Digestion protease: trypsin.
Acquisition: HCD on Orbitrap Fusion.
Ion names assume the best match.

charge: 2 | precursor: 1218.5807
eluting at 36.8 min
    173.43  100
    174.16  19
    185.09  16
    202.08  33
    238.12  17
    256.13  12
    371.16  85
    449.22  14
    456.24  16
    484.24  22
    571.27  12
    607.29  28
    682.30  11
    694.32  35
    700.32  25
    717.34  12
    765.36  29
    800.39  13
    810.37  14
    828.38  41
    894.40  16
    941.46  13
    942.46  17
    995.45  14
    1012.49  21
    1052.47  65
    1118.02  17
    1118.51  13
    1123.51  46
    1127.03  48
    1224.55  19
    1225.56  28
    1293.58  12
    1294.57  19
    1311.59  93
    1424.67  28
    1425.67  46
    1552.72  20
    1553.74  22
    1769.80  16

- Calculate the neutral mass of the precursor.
  2435.147 Da. Working: subtract the proton mass 1.00728 from the m/z, then multiply by 2.

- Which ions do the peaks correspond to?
  449.22	y4
607.29	y6 +GT
694.32	y7 +S
765.36	y8 +A
894.40	y9 +E
995.45	y10 +T
1052.47	y11 +G
1123.51	y12 +A
1224.55	y13 +T
1311.59	y14 +S
1424.67	y15 +I
1552.72	y16 +Q
941.46	y19^2 +LSE
1012.49	b10
1293.58	y14-18
1294.57	y14-17
1118.02	y23-17^2
185.09	int. PS
238.12	int. PSA-18
256.13	int. PSA
371.16	int. PSAD
484.24	int. PSADL
571.27	int. PSADLS
1225.56	y13+i
1425.67	y15+i
1553.74	y16+i

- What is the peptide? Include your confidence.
  1. AIPSADLSEQISTAGTEASGTGNMK [99%]

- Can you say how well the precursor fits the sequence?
  Calculated m/z: 1218.5816; error: -0.7 ppm.

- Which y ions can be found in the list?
  y4, y6, y7, y8, y9, y10, y11, y12, y13, y14, y15, y16 and y19.